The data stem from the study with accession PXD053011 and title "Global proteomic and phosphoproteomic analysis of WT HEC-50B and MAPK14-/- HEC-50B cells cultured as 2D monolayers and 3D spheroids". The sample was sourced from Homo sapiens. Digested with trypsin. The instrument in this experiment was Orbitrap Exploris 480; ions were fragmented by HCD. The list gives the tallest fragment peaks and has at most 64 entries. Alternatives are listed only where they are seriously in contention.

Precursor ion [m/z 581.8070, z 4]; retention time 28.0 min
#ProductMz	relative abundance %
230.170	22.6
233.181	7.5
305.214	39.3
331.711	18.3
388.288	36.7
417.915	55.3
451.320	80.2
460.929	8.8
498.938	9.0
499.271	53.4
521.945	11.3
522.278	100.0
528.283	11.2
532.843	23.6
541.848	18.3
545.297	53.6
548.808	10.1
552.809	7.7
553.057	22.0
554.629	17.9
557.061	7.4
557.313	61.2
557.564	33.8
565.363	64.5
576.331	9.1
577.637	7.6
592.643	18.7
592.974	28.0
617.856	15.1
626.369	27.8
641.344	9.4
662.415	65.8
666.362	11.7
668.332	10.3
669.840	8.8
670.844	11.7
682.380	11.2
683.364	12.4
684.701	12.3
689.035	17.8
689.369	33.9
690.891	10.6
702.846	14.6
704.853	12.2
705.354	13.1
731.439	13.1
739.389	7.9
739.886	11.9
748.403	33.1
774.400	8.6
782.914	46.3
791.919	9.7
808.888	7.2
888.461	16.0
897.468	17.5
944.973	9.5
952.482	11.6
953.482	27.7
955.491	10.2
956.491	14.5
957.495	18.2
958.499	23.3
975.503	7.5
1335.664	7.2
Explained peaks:
ion	m/z
y1	451.320
y2	565.363
y3	662.415
y3++	331.711
b5++	626.369
b5+++	417.915
b6++	690.891
b6+++	460.929
b7++	748.403
b7+++	499.271
y4-H3PO4	731.439
y6-H3PO4	975.503
b5-NH3++	617.856
b6-NH3++	682.380
b7-NH3++	739.886
b8-H3PO4++	782.914
b10-H3PO4++	888.461
p-H3PO4++++	557.313
intact tag	305.214
p-H3PO4++++ 13C	557.564
Hits:
* [TMTpro]-K[TMTpro]RNEDEDS[Phospho]PNK[TMTpro]: confident, 99%
Modified residues: a TMTpro tag on the N-terminus, a TMTpro tag on K1, phosphorylation on S8 and a TMTpro tag on K11
Theoretical neutral mass: 2323.1991 Da
Error: -0.1 ppm
Share of listed intensity explained: 47%
Bonds covered: 6 of 10
From protein: Large ribosomal subunit protein eL31 (RPL31, P62899)
Residues: 91-101
Neutral mass: 2323.199 Da
Residues whose order the peaks leave open: K1-D5